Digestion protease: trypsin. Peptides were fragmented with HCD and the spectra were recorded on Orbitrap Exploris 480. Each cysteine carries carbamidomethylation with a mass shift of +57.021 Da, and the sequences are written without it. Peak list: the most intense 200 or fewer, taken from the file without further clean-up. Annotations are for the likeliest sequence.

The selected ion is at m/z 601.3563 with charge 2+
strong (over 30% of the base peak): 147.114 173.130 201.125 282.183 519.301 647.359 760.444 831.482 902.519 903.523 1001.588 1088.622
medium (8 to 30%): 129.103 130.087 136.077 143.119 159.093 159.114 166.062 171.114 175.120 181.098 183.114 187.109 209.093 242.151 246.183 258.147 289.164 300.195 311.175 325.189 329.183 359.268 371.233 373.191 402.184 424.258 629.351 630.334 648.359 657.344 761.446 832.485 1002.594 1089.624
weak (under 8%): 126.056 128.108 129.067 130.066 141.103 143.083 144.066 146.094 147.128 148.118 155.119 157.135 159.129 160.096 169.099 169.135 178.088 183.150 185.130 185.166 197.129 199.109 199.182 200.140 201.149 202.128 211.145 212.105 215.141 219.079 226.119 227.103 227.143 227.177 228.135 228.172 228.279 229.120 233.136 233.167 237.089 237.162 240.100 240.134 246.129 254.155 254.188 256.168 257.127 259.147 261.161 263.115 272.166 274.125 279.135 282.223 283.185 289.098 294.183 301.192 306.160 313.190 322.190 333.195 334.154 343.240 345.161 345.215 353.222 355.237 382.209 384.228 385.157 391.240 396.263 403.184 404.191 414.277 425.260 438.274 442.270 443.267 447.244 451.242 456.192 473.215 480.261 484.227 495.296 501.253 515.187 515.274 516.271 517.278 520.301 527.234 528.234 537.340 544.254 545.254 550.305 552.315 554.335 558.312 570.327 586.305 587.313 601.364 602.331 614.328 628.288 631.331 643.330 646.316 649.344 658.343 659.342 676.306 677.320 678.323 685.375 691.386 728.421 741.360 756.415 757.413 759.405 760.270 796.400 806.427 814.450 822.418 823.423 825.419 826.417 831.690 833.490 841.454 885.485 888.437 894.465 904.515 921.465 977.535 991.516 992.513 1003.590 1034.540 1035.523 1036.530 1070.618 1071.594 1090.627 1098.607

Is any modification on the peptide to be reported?
No, none.

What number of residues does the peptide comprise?
Length: 11 residues.

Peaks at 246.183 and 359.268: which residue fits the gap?
The residue mass of leucine or isoleucine (L/I) is 113.084, which matches the gap of 113.085.

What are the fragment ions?
147.114 y1+ +K; 246.183 y2+ +V; 359.268 y3+ +L; 519.301 y4+ +C; 647.359 y5+ +Q; 760.444 y6+ +L; 831.482 y7+ +A; 902.519 y8+ +A; 1001.588 y9+ +V; 1088.622 y10+ +S; 201.125 b2+ +IS; 300.195 b3+ +V; 371.233 b4+ +A; 442.270 b5+ +A; 129.103 y1-H2O+; 130.087 y1-NH3+; 228.172 y2-H2O+; 630.334 y5-NH3+; 814.450 y7-NH3+; 885.485 y8-NH3+; 1070.618 y10-H2O+; 1071.594 y10-NH3+; 183.114 b2-H2O+; 282.183 b3-H2O+; 353.222 b4-H2O+; 424.258 b5-H2O+; 537.340 b6-H2O+; 173.130 a2+; 414.277 a5+; 143.083 internal AA; 143.119 internal VA-CO; 157.135 internal AL-CO; 159.114 internal SV-CO; 169.099 internal SV-H2O; 171.114 internal VA; 185.130 internal AL; 187.109 internal SV; 240.134 internal SVA-H2O; 242.151 internal LQ; 246.129 internal CL-CO; 256.168 internal AAL; 258.147 internal SVA; 274.125 internal CL; 289.098 internal QC; 313.190 internal ALQ; 329.183 internal SVAA; 355.237 internal VAAL; 373.191 internal CLV; 384.228 internal AALQ; 402.184 internal LQC; 501.253 internal QCLV; 148.118 y1+ 13C; 202.128 b2+ 13C; 259.147 internal SVA 13C; 283.185 b3-H2O+ 13C; 403.184 internal LQC 13C; 425.260 b5-H2O+ 13C; 520.301 y4+ 13C; 648.359 y5+ 13C; 761.446 y6+ 13C; 832.485 y7+ 13C; 833.490 y7+ 13C2; 903.523 y8+ 13C; 1002.594 y9+ 13C; 1003.590 y9+ 13C2; 1089.624 y10+ 13C; 1090.627 y10+ 13C2

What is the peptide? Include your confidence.
ISVAALQCLVK
Confidence in the match: near certain

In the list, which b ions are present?
b2, b3, b4 and b5.

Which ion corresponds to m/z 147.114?
m/z 147.114 is identified as y1+, representing the last residue (K), charge 1+.

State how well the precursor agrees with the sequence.
The calculated m/z comes out at 601.3523, for an error of +6.7 ppm.

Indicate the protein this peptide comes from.
Importin N-terminal domain-containing protein (A0A8R2R6G2), residues 239 to 249 (not unique: other genes encoding it, 1).